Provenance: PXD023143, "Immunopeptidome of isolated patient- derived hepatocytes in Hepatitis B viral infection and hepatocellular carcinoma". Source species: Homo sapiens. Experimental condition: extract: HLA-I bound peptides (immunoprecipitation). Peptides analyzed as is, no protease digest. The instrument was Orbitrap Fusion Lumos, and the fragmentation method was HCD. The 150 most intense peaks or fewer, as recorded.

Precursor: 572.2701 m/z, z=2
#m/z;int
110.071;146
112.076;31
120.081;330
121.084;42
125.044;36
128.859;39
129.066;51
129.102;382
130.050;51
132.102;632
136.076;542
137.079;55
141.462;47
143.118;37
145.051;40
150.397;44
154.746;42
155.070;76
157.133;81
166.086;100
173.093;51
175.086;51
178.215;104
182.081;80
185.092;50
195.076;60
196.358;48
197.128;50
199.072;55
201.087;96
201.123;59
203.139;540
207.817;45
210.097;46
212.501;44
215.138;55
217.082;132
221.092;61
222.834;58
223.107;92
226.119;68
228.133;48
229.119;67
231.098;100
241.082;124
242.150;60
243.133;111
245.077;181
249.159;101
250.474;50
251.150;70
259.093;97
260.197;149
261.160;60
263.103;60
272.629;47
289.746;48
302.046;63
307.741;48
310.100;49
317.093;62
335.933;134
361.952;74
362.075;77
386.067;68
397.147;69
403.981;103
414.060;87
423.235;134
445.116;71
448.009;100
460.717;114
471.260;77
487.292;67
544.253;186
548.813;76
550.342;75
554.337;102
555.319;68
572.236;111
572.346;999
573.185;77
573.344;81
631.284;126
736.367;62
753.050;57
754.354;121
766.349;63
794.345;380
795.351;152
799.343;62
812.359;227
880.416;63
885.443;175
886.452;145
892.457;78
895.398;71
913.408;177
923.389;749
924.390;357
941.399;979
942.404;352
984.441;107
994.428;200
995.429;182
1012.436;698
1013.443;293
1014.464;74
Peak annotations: 132.102 -> y1 +L, 203.139 -> y2 +A, 885.443 -> y7, 259.093 -> b2 +EE, 812.359 -> b6, 941.399 -> b7 +E, 1012.436 -> b8 +A, 241.082 -> b2-18, 544.253 -> b4-18, 272.629 -> b4-18^2+, 631.284 -> b5-18, 794.345 -> b6-18, 923.389 -> b7-18, 994.428 -> b8-18, 231.098 -> a2, 913.408 -> a7, 984.441 -> a8, 173.093 -> internal EA-28, 201.087 -> internal EA, 120.081 -> Imm-F, 136.076 -> Imm-Y, 121.084 -> Imm-F isotope, 137.079 -> Imm-Y isotope, 795.351 -> b6-18 isotope, 886.452 -> y7 isotope, 924.390 -> b7-18 isotope, 942.404 -> b7 isotope, 995.429 -> b8-18 isotope, 1013.443 -> b8 isotope
Candidate: EEFRSYEAL
Certainty: 0.95
Competing matches: none in contention
Mods: none; Formula: C51H74N12O18; Calculated monoisotopic mass: 1142.5244 Da; Mass error: +1.1 ppm; Intensity explained: 54%; Cleavages seen: 4 of 8; Source protein: Roquin-2 (RC3H2, Q9HBD1); Taxon: Homo sapiens; Order taken from the database: F3-Y6